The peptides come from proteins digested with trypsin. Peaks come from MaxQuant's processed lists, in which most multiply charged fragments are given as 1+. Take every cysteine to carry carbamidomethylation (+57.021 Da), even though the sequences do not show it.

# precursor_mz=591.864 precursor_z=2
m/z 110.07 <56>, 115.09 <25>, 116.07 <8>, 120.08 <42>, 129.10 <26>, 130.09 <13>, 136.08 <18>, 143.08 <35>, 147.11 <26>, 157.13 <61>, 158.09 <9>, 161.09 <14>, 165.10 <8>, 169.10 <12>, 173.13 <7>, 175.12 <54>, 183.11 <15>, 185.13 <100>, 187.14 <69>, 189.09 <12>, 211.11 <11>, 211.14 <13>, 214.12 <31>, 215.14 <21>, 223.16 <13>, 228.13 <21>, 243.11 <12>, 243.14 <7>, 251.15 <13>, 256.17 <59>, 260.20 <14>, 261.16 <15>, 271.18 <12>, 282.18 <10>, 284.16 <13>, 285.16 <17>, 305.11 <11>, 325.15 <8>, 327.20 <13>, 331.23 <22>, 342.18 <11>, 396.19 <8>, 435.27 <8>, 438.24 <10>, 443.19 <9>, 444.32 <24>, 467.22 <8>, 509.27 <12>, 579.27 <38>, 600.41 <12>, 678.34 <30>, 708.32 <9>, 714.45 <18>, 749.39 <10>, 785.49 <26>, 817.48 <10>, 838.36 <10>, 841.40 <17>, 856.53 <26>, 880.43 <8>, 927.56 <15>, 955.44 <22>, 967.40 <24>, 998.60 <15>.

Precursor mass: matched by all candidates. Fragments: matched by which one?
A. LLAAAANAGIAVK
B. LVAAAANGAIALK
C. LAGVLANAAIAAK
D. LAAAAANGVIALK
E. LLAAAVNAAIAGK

Which one? D, LAAAAANGVIALK. Matching the b and y ions to the spectrum gives 1 for A, 4 for B, 3 for C, 13 for D and 1 for E.

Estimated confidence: 0.99
Fragment matches: b2 = 185.13; a2 = 157.13; b3 = 256.17; internal-AAA = 214.12; y9 = 856.53; y1 = 147.11; y1-H2O = 129.10; y8 = 785.49; y4 = 444.32; y3 = 331.23; y7 = 714.45; internal-AAAA = 285.16; y11 = 998.60; y10 = 927.56; y2 = 260.20; b4 = 327.20; y1-NH3 = 130.09; internal-ANG = 243.11; y6 = 600.41; internal-ANGV = 342.18